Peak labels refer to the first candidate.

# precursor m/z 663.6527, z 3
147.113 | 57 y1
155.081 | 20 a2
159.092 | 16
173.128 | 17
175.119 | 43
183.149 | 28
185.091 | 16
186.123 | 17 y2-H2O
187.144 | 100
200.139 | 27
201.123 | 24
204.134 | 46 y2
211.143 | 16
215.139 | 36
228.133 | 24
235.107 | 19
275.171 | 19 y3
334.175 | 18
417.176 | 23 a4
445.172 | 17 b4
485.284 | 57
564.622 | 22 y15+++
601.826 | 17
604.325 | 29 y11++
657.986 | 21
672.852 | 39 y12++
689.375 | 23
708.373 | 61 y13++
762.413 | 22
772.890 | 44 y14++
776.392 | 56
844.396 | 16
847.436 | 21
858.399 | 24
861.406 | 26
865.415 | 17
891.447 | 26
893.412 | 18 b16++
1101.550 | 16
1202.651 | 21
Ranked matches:
1. (-17.03)-QADFEAHNILRESGYAGK - 90%
Mods: cyclisation to pyroglutamate on the N-terminus | Elemental formula: C87H129N25O29 | Mass error: -1.3 ppm | Explained intensity: 36% | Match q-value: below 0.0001 | Source protein: GMP synthase [glutamine-hydrolyzing] (GMPS, P49915) | Order not shown by the fragments: Q1-D3, N8-Y15

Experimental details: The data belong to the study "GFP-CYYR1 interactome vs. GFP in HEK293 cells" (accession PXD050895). The origin of the sample is Homo sapiens. Recorded for this sample: strain: HEK293; material: cell lysate; extract: GFP-Trap affinity pull-down. Proteolytic enzyme: trypsin. Setup: Q Exactive HF-X, HCD.